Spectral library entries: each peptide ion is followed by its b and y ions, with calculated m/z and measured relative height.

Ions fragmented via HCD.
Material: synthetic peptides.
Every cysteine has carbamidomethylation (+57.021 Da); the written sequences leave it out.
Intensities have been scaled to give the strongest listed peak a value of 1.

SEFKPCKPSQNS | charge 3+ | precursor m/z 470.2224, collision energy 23
Peak: 217.0819 / 0.408 b2+
Peak: 220.0928 / 0.026 y2+
Peak: 348.1514 / 0.003 y3+
Peak: 364.1503 / 0.015 b3+
Peak: 439.2155 / 0.008 b7++
Peak: 459.2109 / 0.119 y8++
Peak: 487.7419 / 0.005 b8++
Peak: 492.2453 / 0.008 b4+
Peak: 523.2584 / 0.052 y9++
Peak: 532.2361 / 0.032 y5+
Peak: 595.2872 / 0.037 b10++
Peak: 596.7926 / 1.000 y10++
Peak: 652.3086 / 0.146 b11++
Peak: 660.3311 / 0.008 y6+
Peak: 661.3139 / 0.122 y11++
Peak: 749.3287 / 0.007 b6+
Peak: 820.3618 / 0.003 y7+
Peak: 877.4236 / 0.004 b7+
Peak: 917.4146 / 0.203 y8+
Peak: 974.4764 / 0.006 b8+

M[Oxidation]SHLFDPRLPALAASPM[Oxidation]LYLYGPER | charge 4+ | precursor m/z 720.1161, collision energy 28
Peak: 175.1190 / 0.129 y1+
Peak: 372.1336 / 0.068 b3+
Peak: 401.2143 / 0.135 y3+
Peak: 458.2358 / 0.615 y4+
Peak: 485.2177 / 0.106 b4+
Peak: 579.2866 / 0.029 y9++
Peak: 621.2991 / 1.000 y5+
Peak: 623.3113 / 0.150 b17+++
Peak: 627.8130 / 0.344 y10++
Peak: 632.2861 / 0.061 b5+
Peak: 641.3240 / 0.080 b11++
Peak: 697.8661 / 0.163 b12++
Peak: 733.3846 / 0.221 b13++
Peak: 734.3832 / 0.731 y6+
Peak: 747.3130 / 0.833 b6+
Peak: 768.9032 / 0.265 b14++
Peak: 812.4193 / 0.522 b15++
Peak: 860.9456 / 0.040 b16++
Peak: 897.4465 / 0.492 y7+
Peak: 934.4633 / 0.378 b17++
Peak: 991.0053 / 0.131 b18++
Peak: 1010.5306 / 0.228 y8+
Peak: 1157.5659 / 0.055 y9+
Peak: 1254.6188 / 0.055 y10+

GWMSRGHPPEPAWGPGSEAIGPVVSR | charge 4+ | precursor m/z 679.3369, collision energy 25
Peak: 175.1190 / 0.017 y1+
Peak: 244.1080 / 0.005 b2+
Peak: 262.1510 / 0.040 y2+
Peak: 279.1739 / 0.231 y5++
Peak: 307.6847 / 0.140 y6++
Peak: 361.2194 / 0.081 y3+
Peak: 364.2267 / 0.057 y7++
Peak: 399.7452 / 0.016 y8++
Peak: 406.6847 / 0.004 b7++
Peak: 460.2878 / 0.048 y4+
Peak: 497.2313 / 0.004 b13+++
Peak: 516.2385 / 0.010 b14+++
Peak: 557.3406 / 0.573 y5+
Peak: 567.5966 / 0.060 b16+++
Peak: 568.2587 / 0.066 b10++
Peak: 584.8196 / 0.041 y12++
Peak: 596.6072 / 0.059 b17+++
Peak: 613.3304 / 0.014 y13++
Peak: 614.3621 / 1.000 y6+
Peak: 616.7851 / 0.005 b11++
Peak: 618.2817 / 0.005 b5+
Peak: 639.6214 / 0.059 b18+++
Peak: 652.3036 / 0.112 b12++
Peak: 663.3005 / 0.081 b19+++
Peak: 720.0023 / 0.023 b21+++
Peak: 727.4461 / 0.287 y7+
Peak: 745.3433 / 0.190 b13++
Peak: 752.3532 / 0.009 b22+++
Peak: 773.8541 / 0.339 b14++
Peak: 798.4832 / 0.126 y8+
Peak: 812.3621 / 0.075 b7+
Peak: 824.4131 / 0.009 y24+++
Peak: 850.8912 / 0.139 b16++
Peak: 894.4072 / 0.074 b17++
Peak: 927.5258 / 0.029 y9+
Peak: 958.9285 / 0.219 b18++
Peak: 994.4470 / 0.422 b19++
Peak: 1014.5579 / 0.010 y10+
Peak: 1050.9890 / 0.043 b20++
Peak: 1079.4998 / 0.060 b21++
Peak: 1135.5101 / 0.013 b10+
Peak: 1177.5604 / 0.007 b23++

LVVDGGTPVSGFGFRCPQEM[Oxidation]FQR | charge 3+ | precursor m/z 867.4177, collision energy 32
Peak: 175.1190 / 0.113 y1+
Peak: 213.1598 / 1.000 b2+
Peak: 303.1775 / 0.043 y2+
Peak: 312.2282 / 0.060 b3+
Peak: 450.2459 / 0.035 y3+
Peak: 597.2814 / 0.061 y4+
Peak: 838.3770 / 0.056 y13++
Peak: 881.8931 / 0.222 y14++
Peak: 931.4272 / 0.078 y15++
Peak: 951.4353 / 0.088 y7+
Peak: 979.9536 / 0.811 y16++
Peak: 1030.4774 / 0.088 y17++
Peak: 1058.9882 / 0.088 y18++
Peak: 1087.4989 / 0.453 y19++
Peak: 1145.0125 / 0.414 y20++
Peak: 1194.5466 / 0.370 y21++